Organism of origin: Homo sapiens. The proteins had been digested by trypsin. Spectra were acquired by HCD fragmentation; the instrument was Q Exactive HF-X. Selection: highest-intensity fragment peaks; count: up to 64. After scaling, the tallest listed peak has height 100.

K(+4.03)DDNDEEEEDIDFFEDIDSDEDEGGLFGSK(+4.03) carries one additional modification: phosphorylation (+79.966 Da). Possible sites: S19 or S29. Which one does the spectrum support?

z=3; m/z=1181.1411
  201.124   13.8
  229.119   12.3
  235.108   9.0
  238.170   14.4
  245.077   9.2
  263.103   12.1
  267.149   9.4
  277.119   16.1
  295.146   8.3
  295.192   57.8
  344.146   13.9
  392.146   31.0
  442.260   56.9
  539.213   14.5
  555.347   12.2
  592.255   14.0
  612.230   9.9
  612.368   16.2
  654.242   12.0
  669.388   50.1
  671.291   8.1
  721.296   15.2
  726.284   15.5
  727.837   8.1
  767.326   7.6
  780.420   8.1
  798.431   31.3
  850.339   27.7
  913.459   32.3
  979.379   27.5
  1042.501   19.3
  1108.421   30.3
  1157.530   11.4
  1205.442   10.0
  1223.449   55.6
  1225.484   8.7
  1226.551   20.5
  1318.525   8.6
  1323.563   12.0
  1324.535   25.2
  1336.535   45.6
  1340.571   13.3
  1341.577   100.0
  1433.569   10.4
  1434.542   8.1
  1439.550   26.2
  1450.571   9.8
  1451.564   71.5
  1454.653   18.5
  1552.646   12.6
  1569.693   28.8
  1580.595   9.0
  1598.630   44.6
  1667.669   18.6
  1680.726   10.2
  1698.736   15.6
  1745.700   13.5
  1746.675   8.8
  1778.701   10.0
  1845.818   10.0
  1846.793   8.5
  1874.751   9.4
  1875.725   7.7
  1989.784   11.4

S19 is the site: K(+4.03)DDNDEEEEDIDFFEDIDS(+79.97)DEDEGGLFGSK(+4.03). Looking at y3 at 295.192, y4 at 442.260 and y7 at 669.388, the match is with S19, not with S29.

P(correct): 0.99
Assigned peaks: internal-DI-CO 201.12 | internal-DI 229.12 | internal-DF-CO 235.11 | y2 238.17 | internal-DE 245.08 | internal-DF 263.10 | internal-FF-CO 267.15 | internal-FE 277.12 | internal-FF 295.15 | y3 295.19 | internal-DID 344.15 | internal-FED 392.15 | y4 442.26 | internal-DFFE 539.21 | y5 555.35 | b5 592.26 | b10++ 612.23 | y6 612.37 | y7 669.39 | y13-H3PO4++ 671.29 | b6 721.30 | b12++ 726.28 | y14-H3PO4++ 727.84 | y8-H2O 780.42 | y8 798.43 | b7 850.34 | y9 913.46 | b8 979.38 | y10 1042.50 | b9 1108.42 | y11 1157.53 | b10-H2O 1205.44 | b10 1223.45 | y12-H3PO4 1226.55 | b11-H2O 1318.53 | y12 1324.54 | b11 1336.54 | y13-H3PO4 1341.58 | b12-NH3 1434.54 | y13 1439.55 | b12 1451.56 | y14-H3PO4 1454.65 | y14 1552.65 | y15-H3PO4 1569.69 | b13 1598.63 | y15 1667.67 | y16-H3PO4 1698.74 | b14 1745.70 | y16-H2O 1778.70 | y17-H3PO4 1845.82 | b15 1874.75 | b16 1989.78